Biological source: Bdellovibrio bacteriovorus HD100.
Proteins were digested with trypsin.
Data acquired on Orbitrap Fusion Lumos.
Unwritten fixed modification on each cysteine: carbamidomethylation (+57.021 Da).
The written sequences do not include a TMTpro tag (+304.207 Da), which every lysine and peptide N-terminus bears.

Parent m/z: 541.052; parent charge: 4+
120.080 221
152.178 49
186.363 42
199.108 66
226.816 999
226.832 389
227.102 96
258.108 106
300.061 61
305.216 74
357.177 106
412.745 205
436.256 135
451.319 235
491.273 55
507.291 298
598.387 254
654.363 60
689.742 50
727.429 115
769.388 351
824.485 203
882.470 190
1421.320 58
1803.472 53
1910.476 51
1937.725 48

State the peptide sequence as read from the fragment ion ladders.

The neutral mass is 2160.179 Da for the 4+ precursor at m/z 541.052.

In the y series, reading runs from the C-terminus and begins at water plus a proton (19.018):
y1 451.319: +432.301 = K(+304.21)
y2 598.387: +147.068 = F
y3 727.429: +129.042 = E
y4 824.485: +97.056 = P
Intact peptide (MH+) less the final y ion: 1336.70 = an unread stretch

Beginning at a proton (1.007), read the b ions from the N-terminus:
b1 436.256: +435.249 = M with the terminal +304.21
b2 507.291: +71.035 = A
b3 654.363: +147.072 = F
b4 769.388: +115.025 = D
b5 882.470: +113.082 = L/I

From b 882.470, y 824.485 and the neutral mass: 455.24 = an unread stretch

That gives MAFDL[455.24]PEFK; these steps do not settle the rest. Each L may be isoleucine.

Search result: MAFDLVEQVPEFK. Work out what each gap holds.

VEQV weighs 455.238, for the gap of 455.24.
Whole peptide: calculated 2160.179 Da, measured 2160.179.

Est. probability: 0.99
Peak annotations:
imm F	120.08
int(PE-CO)	199.11
int(PE)	227.10
int(EQ)	258.11
intact tag	305.22
int(VEQ)	357.18
y_4++	412.75
b_1+	436.26
y_1+	451.32
b_2+	507.29
y_2+	598.39
b_3+	654.36
y_3+	727.43
b_4+	769.39
y_4+	824.49
b_5+	882.47